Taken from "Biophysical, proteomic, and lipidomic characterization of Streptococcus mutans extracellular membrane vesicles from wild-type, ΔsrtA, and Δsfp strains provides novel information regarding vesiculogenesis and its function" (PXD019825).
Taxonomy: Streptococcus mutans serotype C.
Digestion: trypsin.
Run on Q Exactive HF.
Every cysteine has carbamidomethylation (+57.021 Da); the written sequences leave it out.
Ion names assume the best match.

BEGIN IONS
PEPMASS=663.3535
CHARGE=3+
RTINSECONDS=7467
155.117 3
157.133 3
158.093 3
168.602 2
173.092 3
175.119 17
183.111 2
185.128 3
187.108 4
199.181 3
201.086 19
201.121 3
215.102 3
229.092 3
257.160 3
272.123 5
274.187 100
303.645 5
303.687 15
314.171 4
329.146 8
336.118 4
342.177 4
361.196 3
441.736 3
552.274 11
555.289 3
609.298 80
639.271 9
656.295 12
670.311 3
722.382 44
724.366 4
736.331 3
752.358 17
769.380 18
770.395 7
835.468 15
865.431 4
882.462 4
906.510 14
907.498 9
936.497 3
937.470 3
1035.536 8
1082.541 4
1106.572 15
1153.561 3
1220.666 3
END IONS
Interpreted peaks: y1 at 175.119, y2 at 274.187, y4 at 552.274, y5 at 609.298, y6 at 722.382, y7 at 835.468, y8 at 906.510, y9 at 1035.536, y10 at 1106.572, b2 at 215.102, b3 at 329.146, b6 at 656.295, b7 at 769.380, b8 at 882.462, b10 at 1082.541, y1-NH3 at 158.093, y2-NH3 at 257.160, b6-NH3 at 639.271, b7-NH3 at 752.358, b8-NH3 at 865.431, b9-NH3 at 936.497, a2 at 187.108, int. IA-CO at 157.133, int. AE-CO at 173.092, int. IA at 185.128, int. AE at 201.086, int. NN at 229.092, int. AEA at 272.123, int. IAE at 314.171, int. GYD at 336.118, int. NNI at 342.177
Leading candidate: VDNVNNIIAEALIGYDVR (prob. 99%)
Modifications: none
Elemental formula: C87H142N24O29
Intensity explained: 85%
Protein match: Enolase (eno, Q8DTS9)
Precursor neutral mass: 1987.039 Da
Termini: one end was not made by the enzyme
Residues whose order the peaks leave open: V1-D2, V4-N6, Y15-D16